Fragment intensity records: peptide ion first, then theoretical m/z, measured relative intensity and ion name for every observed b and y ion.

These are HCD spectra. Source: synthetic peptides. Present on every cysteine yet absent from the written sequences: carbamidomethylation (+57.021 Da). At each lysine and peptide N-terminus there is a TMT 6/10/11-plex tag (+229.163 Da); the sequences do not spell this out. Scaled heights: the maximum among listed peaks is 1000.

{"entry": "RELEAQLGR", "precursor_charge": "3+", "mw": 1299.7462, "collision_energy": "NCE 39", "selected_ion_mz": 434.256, "peaks": [[173.12,20,"y3^2"],[175.12,830,"y1"],[193.64,430,"b1^2"],[232.14,570,"y2"],[237.15,30,"y4^2"],[258.16,520,"b2^2"],[272.66,20,"y5^2"],[314.70,140,"b3^2"],[345.22,690,"y3"],[379.22,730,"b4^2"],[386.27,40,"b1"],[414.74,410,"b5^2"],[473.28,390,"y4"],[478.77,1000,"b6^2"],[515.31,20,"b2"],[535.31,90,"b7^2"],[544.32,570,"y5"],[563.82,170,"b8^2"],[628.40,20,"b3"],[673.36,180,"y6"],[757.44,60,"b4"],[786.45,110,"y7"],[828.48,70,"b5"],[915.49,70,"y8"],[956.54,70,"b6"]]}

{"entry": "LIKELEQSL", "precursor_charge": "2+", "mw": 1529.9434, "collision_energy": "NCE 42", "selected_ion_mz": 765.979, "peaks": [[132.10,100,"y1"],[219.13,100,"y2"],[343.25,840,"b1"],[347.19,20,"y3"],[456.34,470,"b2"],[471.82,1000,"b4^2"],[528.37,410,"b5^2"],[592.89,680,"b6^2"],[656.92,330,"b7^2"],[700.43,90,"b8^2"],[813.60,80,"b3"],[942.64,140,"b4"],[1055.72,50,"b5"],[1075.62,120,"y7"],[1184.77,60,"b6"],[1188.70,90,"y8"]]}

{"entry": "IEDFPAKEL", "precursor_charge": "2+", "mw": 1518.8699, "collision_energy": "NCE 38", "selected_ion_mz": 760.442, "peaks": [[343.25,260,"b1"],[472.30,180,"b2"],[587.32,1000,"b3"],[618.40,120,"y3"],[630.37,160,"b7^2"],[689.44,30,"y4"],[694.89,200,"b8^2"],[734.39,270,"b4"],[786.49,420,"y5"],[831.45,40,"b5"],[902.48,70,"b6"],[933.56,390,"y6"],[1048.59,80,"y7"],[1177.63,130,"y8"]]}

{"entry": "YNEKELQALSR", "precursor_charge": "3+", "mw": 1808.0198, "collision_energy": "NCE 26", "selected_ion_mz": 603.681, "peaks": [[175.12,820,"y1"],[262.15,80,"y2"],[393.23,180,"b1"],[497.29,250,"b4^2"],[507.28,60,"b2"],[561.81,1000,"b5^2"],[574.33,140,"y5"],[587.36,580,"y8^2"],[618.36,330,"b6^2"],[636.32,210,"b3"],[682.38,480,"b7^2"],[687.41,250,"y6"],[708.90,280,"y10^2"],[717.90,610,"b8^2"],[774.45,480,"b9^2"],[816.46,60,"y7"],[817.96,640,"b10^2"]]}

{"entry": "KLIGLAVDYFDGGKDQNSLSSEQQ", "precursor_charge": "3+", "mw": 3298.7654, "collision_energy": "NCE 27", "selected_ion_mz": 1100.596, "peaks": [[147.08,260,"y1"],[275.14,470,"y2"],[350.76,30,"b2^2"],[404.18,100,"y3"],[407.30,80,"b3^2"],[435.81,30,"b4^2"],[491.21,250,"y4"],[492.35,130,"b5^2"],[527.87,240,"b6^2"],[577.41,360,"b7^2"],[578.24,380,"y5"],[587.43,50,"b1"],[634.92,890,"b8^2"],[691.33,130,"y6"],[700.51,30,"b2"],[716.45,430,"b9^2"],[775.39,20,"y12^2"],[778.36,130,"y7"],[789.99,370,"b10^2"],[803.90,100,"y13^2"],[813.60,80,"b3"],[847.50,1000,"b11^2"],[861.41,40,"y14^2"],[876.01,130,"b12^2"],[892.40,70,"y8"],[904.52,70,"b13^2"],[934.94,70,"y15^2"],[983.70,60,"b5"],[1016.48,40,"y16^2"],[1020.46,70,"y9"],[1054.74,80,"b6"],[1073.99,20,"y17^2"],[1083.15,340,"b14^2"],[1123.52,30,"y18^2"],[1135.49,50,"y10"],[1140.66,360,"b15^2"],[1153.81,110,"b7"],[1204.69,190,"b16^2"],[1261.71,230,"b17^2"],[1268.83,120,"b8"],[1305.23,180,"b18^2"],[1361.77,370,"b19^2"],[1405.29,190,"b20^2"],[1431.90,40,"b9"],[1513.33,190,"b22^2"],[1577.36,50,"b23^2"],[1578.97,20,"b10"],[1606.79,80,"y13"],[1693.99,40,"b11"],[1721.81,20,"y14"]]}